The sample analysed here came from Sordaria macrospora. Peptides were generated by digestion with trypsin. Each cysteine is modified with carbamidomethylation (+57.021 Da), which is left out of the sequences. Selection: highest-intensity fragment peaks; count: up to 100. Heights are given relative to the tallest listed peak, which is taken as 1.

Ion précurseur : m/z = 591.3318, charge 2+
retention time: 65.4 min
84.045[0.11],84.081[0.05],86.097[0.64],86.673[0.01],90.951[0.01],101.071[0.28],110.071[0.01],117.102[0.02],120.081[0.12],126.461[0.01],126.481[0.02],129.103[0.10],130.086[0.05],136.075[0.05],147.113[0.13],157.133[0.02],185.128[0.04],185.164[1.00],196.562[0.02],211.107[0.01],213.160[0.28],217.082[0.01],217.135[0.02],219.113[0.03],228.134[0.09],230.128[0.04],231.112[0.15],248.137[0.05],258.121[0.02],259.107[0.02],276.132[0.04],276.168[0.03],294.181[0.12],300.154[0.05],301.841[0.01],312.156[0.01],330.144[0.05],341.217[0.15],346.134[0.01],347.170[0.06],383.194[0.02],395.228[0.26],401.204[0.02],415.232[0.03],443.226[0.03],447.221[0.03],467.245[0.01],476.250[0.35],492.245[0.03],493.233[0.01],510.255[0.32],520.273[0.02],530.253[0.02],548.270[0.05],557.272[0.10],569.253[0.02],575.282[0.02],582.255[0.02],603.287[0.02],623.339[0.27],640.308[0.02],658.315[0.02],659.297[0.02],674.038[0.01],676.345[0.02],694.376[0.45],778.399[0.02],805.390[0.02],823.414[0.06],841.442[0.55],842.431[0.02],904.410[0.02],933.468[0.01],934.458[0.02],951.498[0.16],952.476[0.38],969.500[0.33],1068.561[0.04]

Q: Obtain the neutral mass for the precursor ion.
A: M = (m/z − 1.00728) × 2 = 1180.649 Da.

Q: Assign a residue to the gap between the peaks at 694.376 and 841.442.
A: The residue mass of phenylalanine (F) is 147.068, which matches the gap of 147.066.

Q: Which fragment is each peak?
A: y1 147.113 | y2 294.181 | y3 395.228 | y4 510.255 | y5 623.339 | y6 694.376 | y7 841.442 | y8 969.500 | y9 1068.561 | b2 213.160 | b3 341.217 | y1-H2O 129.103 | y1-NH3 130.086 | y2-H2O 276.168 | y4-H2O 492.245 | y4-NH3 493.233 | y8-H2O 951.498 | y8-NH3 952.476 | y8-H2O^2+ 476.250 | a2 185.164 | internal-AL-CO 157.133 | internal-AL 185.128 | internal-DT 217.082 | internal-FA 219.113 | internal-VQ 228.134 | internal-QF-CO 248.137 | internal-QF 276.132 | internal-ALD 300.154 | internal-QFA 347.170 | internal-ALDT 401.204 | internal-FALD 447.221 | Q-NH3 immonium 84.045 | K-NH3 immonium 84.081 | L/I immonium 86.097 | Q immonium 101.071 | F immonium 120.081

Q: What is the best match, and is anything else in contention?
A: LVQFALDTFK
Confidence in the match: secure
Other possibilities: none found

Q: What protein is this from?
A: Ketoreductase domain-containing protein (SMACR_05850, A0A8S8ZFX9), residues 93 to 102.

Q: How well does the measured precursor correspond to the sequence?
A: The calculated value is m/z 591.3319, and the resulting error is -0.1 ppm.

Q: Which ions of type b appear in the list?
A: b2 and b3.

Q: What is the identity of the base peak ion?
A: m/z 185.164 is identified as a2, representing the first 2 residues (LV), charge 1+, minus CO.